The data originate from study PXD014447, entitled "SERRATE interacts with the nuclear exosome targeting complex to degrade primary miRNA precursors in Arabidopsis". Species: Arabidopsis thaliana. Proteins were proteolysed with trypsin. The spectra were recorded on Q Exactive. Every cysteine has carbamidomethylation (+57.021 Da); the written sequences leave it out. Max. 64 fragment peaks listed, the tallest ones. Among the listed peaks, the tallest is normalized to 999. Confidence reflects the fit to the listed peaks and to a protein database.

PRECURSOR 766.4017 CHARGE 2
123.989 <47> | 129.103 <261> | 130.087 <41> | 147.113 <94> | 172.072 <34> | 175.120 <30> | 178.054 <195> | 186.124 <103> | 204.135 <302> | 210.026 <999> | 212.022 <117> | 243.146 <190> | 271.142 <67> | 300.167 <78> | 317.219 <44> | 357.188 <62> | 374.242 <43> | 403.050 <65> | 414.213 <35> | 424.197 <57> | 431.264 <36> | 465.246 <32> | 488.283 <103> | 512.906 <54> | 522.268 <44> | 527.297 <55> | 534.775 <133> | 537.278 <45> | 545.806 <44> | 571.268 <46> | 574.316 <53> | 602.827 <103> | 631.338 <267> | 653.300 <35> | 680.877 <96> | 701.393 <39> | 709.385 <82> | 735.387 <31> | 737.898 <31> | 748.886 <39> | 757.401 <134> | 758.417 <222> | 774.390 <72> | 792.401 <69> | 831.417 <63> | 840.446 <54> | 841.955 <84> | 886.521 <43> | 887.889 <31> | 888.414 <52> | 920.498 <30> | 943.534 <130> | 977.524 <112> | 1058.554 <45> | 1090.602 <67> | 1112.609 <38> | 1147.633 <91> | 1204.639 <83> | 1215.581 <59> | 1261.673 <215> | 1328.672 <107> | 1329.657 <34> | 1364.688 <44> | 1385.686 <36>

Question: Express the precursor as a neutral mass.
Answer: 1530.789 Da, from (m/z − 1.00728) × 2.

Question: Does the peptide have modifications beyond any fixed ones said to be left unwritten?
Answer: Modifications to report: none.

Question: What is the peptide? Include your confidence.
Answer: GGGVGGGFGKGGGVGGGIGK
Probability correct: 0.99

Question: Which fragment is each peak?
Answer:
204.135  y2
631.338  y16²⁺
129.103  y1-H2O
758.417  y10
1261.673  y16
243.146  a4
757.401  prec-H2O²⁺
943.534  y12
1328.672  b18
602.827  y15²⁺
186.124  y2-H2O
488.283  y6
680.877  y17²⁺
147.113  y1
1147.633  y14
1204.639  y15
709.385  y18²⁺
300.167  GKGG internal
774.390  b10
271.142  b4
1090.602  y13
831.417  b11
1215.581  b17
424.197  b7-H2O
574.316  y14²⁺
571.268  b8-H2O
545.806  y13²⁺
317.219  y3
886.521  y11
374.242  y4
130.087  y1-NH3
701.393  y9
431.264  y5
1385.686  b19
172.072  b3
737.898  y19²⁺

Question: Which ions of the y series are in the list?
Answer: y1, y2, y3, y4, y5, y6, y9, y10, y11, y12, y13, y14, y15, y16, y17, y18 and y19.